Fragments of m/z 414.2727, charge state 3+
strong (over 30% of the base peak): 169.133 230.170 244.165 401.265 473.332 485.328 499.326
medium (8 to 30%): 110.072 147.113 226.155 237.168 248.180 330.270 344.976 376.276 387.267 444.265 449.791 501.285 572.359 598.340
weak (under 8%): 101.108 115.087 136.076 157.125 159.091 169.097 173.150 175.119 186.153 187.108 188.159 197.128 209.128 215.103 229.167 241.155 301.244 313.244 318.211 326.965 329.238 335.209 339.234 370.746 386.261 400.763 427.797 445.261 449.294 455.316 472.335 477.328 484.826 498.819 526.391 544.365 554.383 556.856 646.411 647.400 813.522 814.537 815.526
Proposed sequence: VDK[TMT6plex]PVPK[TMT6plex]
Posterior probability: 0.95
PTMs: a TMT 6/10/11-plex tag on K3 and a TMT 6/10/11-plex tag on K7 | Formula: C52[13C]8H103N11[15N]2O14 | Error: +0.5 ppm | Explained intensity: 30% | Order not fixed by the main ion series: V1-D2
Fragment annotation:
187.108	a2
215.103	b2
230.170	whole tag
237.168	y2^2+
335.209	b4^2+
376.276	y1
455.316	y2-H2O
473.332	y2
544.365	a3
554.383	y3-H2O
572.359	b3

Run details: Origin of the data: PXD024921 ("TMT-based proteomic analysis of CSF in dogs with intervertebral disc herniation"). The specimen is from Canis lupus familiaris. Sample details: material: cerebrospinal fluid; multiplexed groups: intervertebral disc herniation and healthy control, with pooled internal standard. The digesting enzyme was trypsin. Acquisition instrument: Q Exactive Plus.